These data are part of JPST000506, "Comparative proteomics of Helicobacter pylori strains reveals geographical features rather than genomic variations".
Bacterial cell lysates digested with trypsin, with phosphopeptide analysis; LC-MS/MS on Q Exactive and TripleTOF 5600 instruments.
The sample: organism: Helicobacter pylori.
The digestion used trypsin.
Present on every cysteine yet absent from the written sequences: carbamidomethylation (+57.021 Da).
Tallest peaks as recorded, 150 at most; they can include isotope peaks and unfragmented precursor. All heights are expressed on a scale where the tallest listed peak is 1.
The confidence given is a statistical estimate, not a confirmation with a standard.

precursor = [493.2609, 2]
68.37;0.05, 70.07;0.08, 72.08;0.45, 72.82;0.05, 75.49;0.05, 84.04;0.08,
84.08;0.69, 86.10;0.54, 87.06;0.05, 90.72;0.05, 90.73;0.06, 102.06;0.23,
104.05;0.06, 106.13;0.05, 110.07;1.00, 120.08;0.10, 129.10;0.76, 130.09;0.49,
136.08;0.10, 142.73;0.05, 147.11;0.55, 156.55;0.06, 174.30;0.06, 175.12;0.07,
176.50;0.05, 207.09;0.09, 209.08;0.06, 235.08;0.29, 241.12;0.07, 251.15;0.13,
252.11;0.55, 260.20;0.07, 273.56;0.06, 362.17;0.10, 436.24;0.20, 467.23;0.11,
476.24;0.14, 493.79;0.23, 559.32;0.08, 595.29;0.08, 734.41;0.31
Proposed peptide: NHTEIMLK (probable)
Monoisotopic mass: 984.5063 Da
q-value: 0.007
Protein match: 3-phosphoshikimate 1-carboxyvinyltransferase (aroA, P56197)
Neutral mass: 984.507 Da
Order taken from the database: T3-I5
Fragment ions: 84.04 is imm. E-H2O, 84.08 is imm. K-NH3, 86.10 is imm. L/I, 87.06 is a1, 102.06 is imm. E, 104.05 is imm. M, 110.07 is imm. H, 129.10 is y1-H2O, 130.09 is y1-NH3, 147.11 is y1, 235.08 is b2-NH3, 252.11 is b2, 260.20 is y2, 436.24 is y7++, 595.29 is b5, 734.41 is y6